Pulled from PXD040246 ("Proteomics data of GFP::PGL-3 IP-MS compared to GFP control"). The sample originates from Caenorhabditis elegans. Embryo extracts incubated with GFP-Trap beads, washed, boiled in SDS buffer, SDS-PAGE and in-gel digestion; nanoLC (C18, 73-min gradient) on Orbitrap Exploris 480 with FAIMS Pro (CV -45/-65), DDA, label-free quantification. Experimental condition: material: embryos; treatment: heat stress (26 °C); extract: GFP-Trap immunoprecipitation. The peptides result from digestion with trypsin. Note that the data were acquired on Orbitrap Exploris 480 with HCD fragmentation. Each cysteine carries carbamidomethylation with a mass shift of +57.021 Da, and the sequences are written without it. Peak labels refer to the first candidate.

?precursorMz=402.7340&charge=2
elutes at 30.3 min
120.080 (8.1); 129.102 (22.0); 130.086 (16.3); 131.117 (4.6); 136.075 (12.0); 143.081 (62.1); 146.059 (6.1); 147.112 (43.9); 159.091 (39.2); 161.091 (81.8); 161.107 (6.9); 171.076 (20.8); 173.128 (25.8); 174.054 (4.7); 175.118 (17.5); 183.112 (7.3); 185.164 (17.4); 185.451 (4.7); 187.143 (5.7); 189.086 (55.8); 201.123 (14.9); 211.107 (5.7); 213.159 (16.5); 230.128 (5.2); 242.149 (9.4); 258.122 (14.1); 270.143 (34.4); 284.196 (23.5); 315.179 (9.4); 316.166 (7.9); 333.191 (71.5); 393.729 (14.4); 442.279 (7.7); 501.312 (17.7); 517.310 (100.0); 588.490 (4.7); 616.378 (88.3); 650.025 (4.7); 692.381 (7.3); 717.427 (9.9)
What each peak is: 147.112 y1; 333.191 y2; 517.310 y4; 616.378 y5; 717.427 y6; 189.086 b2; 129.102 y1-H2O; 130.086 y1-NH3; 315.179 y2-H2O; 316.166 y2-NH3; 171.076 b2-H2O; 270.143 b3-H2O; 161.091 a2; 393.729 parent-H2O^2+; 173.128 internal TV-CO; 183.112 internal TV-H2O; 185.164 internal VI-CO; 201.123 internal TV; 213.159 internal VI; 230.128 internal AW-CO; 258.122 internal AW; 284.196 internal VIA; 159.091 W immonium
Best match: STVIAWK - very high, 98%
PTMs: none | Error: -0.9 ppm | Cleavages seen: 5 of 6 | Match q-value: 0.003